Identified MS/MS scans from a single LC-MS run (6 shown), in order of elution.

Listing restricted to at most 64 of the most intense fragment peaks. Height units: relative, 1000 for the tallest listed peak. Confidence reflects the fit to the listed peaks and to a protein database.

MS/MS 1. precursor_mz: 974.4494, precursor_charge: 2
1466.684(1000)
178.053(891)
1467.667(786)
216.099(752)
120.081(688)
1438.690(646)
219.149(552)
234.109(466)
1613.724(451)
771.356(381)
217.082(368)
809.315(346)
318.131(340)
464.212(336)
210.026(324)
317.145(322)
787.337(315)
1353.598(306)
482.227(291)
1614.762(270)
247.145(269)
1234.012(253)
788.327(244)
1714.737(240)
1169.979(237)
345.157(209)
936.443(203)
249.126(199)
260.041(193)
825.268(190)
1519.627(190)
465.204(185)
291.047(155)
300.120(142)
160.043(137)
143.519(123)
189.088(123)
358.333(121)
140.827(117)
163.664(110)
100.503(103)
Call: FVSETESRGSESGIFTNT
P(correct): 90%
Runners-up: none
Matched intensity: 57%
Cleavages seen: 5 of 17
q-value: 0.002
Protein match: Fibrinogen alpha chain (FGA, P02671)
Observed mass: 1946.884 Da
Peak identities: 1466.684 [b14], 1467.667 [y14-H2O], 216.099 [y2-H2O], 120.081 [imm. F], 1438.690 [a14], 219.149 [a2], 234.109 [y2], 217.082 [y2-NH3], 318.131 [y3-NH3], 464.212 [y4-H2O], 317.145 [y3-H2O], 1353.598 [b13], 482.227 [y4], 247.145 [b2], 936.443 [b8], 249.126 [int. FT], 465.204 [y4-NH3]

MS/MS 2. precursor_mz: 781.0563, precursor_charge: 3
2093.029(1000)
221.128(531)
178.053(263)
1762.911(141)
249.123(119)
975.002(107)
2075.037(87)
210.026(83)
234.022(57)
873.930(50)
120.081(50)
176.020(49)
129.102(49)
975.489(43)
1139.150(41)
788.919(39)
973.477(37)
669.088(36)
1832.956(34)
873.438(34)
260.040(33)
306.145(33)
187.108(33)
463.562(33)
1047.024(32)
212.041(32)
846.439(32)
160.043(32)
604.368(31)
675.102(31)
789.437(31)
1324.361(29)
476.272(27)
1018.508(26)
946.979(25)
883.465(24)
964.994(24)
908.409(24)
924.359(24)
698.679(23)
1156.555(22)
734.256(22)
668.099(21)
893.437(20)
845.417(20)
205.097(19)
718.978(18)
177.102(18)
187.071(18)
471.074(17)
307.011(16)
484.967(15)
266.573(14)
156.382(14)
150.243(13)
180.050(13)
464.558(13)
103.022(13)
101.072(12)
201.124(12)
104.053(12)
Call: TFGSGEADC(cam)GLRPLFEKKSLE
P(correct): 90%
Runners-up: none
Matched intensity: 62%
Cleavages seen: 8 of 20
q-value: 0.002
Protein match: Prothrombin (F2, P00734)
Observed mass: 2340.147 Da
Peak identities: 2093.029 [y19], 221.128 [a2], 1762.911 [y15], 249.123 [b2], 975.002 [y17^2+], 2075.037 [y19-H2O], 120.081 [imm. F], 788.919 [y13^2+], 873.438 [y15-NH3^2+], 306.145 [b3], 1047.024 [y19^2+], 846.439 [y14^2+], 604.368 [y5], 476.272 [y4], 1018.508 [y18^2+], 205.097 [int. FG], 177.102 [int. FG-CO], 187.071 [int. GE], 201.124 [int. SL]

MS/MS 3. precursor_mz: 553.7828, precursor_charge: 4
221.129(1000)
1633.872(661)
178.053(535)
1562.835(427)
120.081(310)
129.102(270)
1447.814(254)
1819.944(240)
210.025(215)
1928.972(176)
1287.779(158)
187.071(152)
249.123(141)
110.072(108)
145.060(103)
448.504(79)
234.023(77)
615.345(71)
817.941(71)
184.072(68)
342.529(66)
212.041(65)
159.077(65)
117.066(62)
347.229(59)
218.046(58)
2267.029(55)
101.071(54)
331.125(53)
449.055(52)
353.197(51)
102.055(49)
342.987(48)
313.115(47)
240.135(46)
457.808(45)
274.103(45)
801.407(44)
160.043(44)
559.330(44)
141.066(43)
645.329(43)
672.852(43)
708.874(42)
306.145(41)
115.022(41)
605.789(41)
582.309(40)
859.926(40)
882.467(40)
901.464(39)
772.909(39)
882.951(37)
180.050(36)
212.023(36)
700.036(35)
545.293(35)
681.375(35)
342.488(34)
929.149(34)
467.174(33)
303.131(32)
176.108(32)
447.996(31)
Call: TFGSGEADC(cam)GLRPLFEKKSL
P(correct): 90%
Runners-up: none
Matched intensity: 55%
Cleavages seen: 8 of 19
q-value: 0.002
Protein match: Prothrombin (F2, P00734)
Observed mass: 2211.102 Da
Peak identities: 221.129 [a2], 1633.872 [y14], 1562.835 [y13], 120.081 [imm. F], 1447.814 [y12], 1819.944 [y16], 1287.779 [y11], 187.071 [int. GE], 249.123 [b2], 145.060 [int. GS], 159.077 [int. GE-CO], 117.066 [int. GS-CO], 347.229 [y3], 331.125 [int. GSGE], 102.055 [imm. E], 274.103 [int. SGE], 306.145 [b3], 901.464 [y16-H2O^2+], 545.293 [y14^3+]

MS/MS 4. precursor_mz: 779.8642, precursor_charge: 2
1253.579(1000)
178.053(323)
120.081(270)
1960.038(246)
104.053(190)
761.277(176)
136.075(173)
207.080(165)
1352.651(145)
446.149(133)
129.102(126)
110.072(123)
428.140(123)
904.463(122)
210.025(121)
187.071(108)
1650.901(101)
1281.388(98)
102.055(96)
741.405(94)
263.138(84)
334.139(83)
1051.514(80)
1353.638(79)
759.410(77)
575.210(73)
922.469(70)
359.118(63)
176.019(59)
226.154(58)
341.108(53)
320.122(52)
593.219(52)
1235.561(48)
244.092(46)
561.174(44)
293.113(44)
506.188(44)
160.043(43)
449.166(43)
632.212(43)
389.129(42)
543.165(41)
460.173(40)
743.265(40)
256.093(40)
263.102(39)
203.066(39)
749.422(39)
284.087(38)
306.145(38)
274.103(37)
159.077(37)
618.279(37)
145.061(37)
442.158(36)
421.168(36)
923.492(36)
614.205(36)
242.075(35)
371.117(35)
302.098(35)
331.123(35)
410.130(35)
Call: EGLRVGFYESDVMG
P(correct): 99%
Runners-up: none
Matched intensity: 48%
Cleavages seen: 7 of 13
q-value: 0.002
Protein match: Alpha-2-macroglobulin (A2M, P01023)
Observed mass: 1557.714 Da
Peak identities: 1253.579 [b11], 120.081 [imm. F], 104.053 [imm. M], 136.075 [imm. Y], 207.080 [y2], 1352.651 [b12], 904.463 [b8-H2O], 187.071 [b2], 102.055 [a1], 741.405 [b7-H2O], 1051.514 [b9], 759.410 [b7], 922.469 [b8], 1235.561 [b11-H2O], 293.113 [int. YE], 203.066 [int. SD], 306.145 [y3], 159.077 [a2], 618.279 [b11-H2O^2+], 421.168 [y4]

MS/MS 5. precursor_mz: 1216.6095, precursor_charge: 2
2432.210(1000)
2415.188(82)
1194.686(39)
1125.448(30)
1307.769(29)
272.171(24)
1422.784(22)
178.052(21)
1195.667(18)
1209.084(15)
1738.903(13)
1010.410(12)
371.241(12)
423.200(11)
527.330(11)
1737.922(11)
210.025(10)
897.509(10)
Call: PPNNSNAAEDDLPTVELQGVVPR
P(correct): 90%
Runners-up: none
Matched intensity: 88%
Cleavages seen: 9 of 22
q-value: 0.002
Protein match: Coagulation factor XIII A chain (F13A1, P00488)
Observed mass: 2431.204 Da
Peak identities: 2432.210 [prec], 1194.686 [y11], 1125.448 [b11], 1307.769 [y12], 272.171 [y2], 1422.784 [y13], 1010.410 [b10], 371.241 [y3], 423.200 [b4], 527.330 [y5], 1737.922 [y16], 897.509 [y8]

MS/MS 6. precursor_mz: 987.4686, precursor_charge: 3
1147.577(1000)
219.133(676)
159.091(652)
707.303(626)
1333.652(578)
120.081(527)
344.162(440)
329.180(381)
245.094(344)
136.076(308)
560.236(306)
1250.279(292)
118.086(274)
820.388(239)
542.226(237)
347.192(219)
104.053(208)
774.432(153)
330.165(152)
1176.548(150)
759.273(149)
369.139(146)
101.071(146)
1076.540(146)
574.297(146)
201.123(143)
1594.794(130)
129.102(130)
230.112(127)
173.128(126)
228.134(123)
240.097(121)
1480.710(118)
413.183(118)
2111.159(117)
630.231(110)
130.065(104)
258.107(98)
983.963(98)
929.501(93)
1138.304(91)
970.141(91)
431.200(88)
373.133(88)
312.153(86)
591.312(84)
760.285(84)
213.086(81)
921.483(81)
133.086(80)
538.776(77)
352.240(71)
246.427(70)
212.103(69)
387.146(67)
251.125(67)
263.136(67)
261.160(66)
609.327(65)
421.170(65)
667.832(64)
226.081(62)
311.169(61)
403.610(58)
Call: (ac)-AMVSEFLKQAWFIENEEQEYVQTV
P(correct): 99%
Runners-up: none
Matched intensity: 77%
Cleavages seen: 14 of 23
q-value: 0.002
Protein match: Annexin A1 (ANXA1, P04083)
Observed mass: 2959.384 Da
Peak identities: 1147.577 [b10], 219.133 [y2], 159.091 [imm. W], 707.303 [b6], 1333.652 [b11], 120.081 [imm. F], 344.162 [b3], 329.180 [y3-H2O], 245.094 [b2], 136.076 [imm. Y], 560.236 [b5], 118.086 [y1], 820.388 [b7], 542.226 [b5-H2O], 347.192 [y3], 104.053 [imm. M], 330.165 [y3-NH3], 1176.548 [b19^2+], 101.071 [imm. Q], 1076.540 [b9], 574.297 [b10^2+], 201.123 [y2-H2O], 230.112 [int. QT], 228.134 [int. VQ], 240.097 [int. EQ-H2O], 1480.710 [b12], 413.183 [b4-H2O], 258.107 [int. EQ], 431.200 [b4], 373.133 [int. ENE], 591.312 [y5-H2O], 538.776 [b9^2+], 212.103 [int. QT-H2O], 263.136 [int. YV], 261.160 [int. FL], 609.327 [y5], 421.170 [int. QEY]

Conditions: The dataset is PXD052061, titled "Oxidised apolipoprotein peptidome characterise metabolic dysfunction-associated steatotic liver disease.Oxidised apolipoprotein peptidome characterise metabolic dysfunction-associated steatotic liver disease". In terms of species, the sample is from Homo sapiens. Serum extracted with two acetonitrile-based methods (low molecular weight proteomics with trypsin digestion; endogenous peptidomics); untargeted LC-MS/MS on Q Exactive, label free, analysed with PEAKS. Experimental condition: material: serum. Digestion enzyme: none used. These spectra were measured on Q Exactive.